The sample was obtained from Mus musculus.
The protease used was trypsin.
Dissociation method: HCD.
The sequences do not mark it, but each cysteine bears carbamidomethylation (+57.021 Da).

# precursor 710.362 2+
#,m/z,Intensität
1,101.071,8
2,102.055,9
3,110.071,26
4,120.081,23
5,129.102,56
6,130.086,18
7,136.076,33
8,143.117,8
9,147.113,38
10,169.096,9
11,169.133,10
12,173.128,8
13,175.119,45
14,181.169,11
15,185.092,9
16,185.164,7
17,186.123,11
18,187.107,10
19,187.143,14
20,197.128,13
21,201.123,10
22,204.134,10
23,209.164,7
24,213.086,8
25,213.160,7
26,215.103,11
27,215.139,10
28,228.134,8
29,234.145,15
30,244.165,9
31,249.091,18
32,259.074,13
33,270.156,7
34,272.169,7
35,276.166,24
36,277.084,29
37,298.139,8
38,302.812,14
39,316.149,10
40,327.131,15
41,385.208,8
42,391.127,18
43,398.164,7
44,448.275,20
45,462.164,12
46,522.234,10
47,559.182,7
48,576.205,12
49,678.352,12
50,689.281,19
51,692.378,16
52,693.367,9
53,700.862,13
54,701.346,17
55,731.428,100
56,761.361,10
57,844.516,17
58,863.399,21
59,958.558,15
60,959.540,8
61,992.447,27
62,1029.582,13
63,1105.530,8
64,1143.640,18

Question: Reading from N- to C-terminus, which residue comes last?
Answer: K, lysine.

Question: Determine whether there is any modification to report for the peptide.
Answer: Yes, report oxidation on M1.

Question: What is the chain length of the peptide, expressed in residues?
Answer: The peptide is 13 residues long.

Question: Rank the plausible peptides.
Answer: M(ox)ENANIPSVTLSK
Match confidence: very strong

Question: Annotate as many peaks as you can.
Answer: 102.06 = immonium E; 129.10 = y(1)-H2O; 130.09 = y(1)-NH3; 147.11 = y(1); 213.09 = b(2)-CH4SO; 234.15 = y(2); 249.09 = a(2); 259.07 = b(2)-H2O; 277.08 = b(2); 327.13 = b(3)-CH4SO; 385.21 = int PSVT; 391.13 = b(3); 398.16 = b(4)-CH4SO; 448.28 = y(4); 462.16 = b(4); 559.18 = b(5)-NH3; 576.21 = b(5); 689.28 = b(6); 701.35 = prec-H2O(2+); 731.43 = y(7); 844.52 = y(8); 958.56 = y(9); 1029.58 = y(10); 1143.64 = y(11)

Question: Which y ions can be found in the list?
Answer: y1, y2, y4, y7, y8, y9, y10 and y11.

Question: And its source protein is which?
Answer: Type II inositol 1,4,5-trisphosphate 5-phosphatase (Inpp5b, Q8K337), residues 662 to 674.

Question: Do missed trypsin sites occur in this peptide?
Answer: Zero.

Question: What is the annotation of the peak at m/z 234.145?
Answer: That's y(2) at m/z 234.145, in other words the last 2 residues (SK), charge 1+.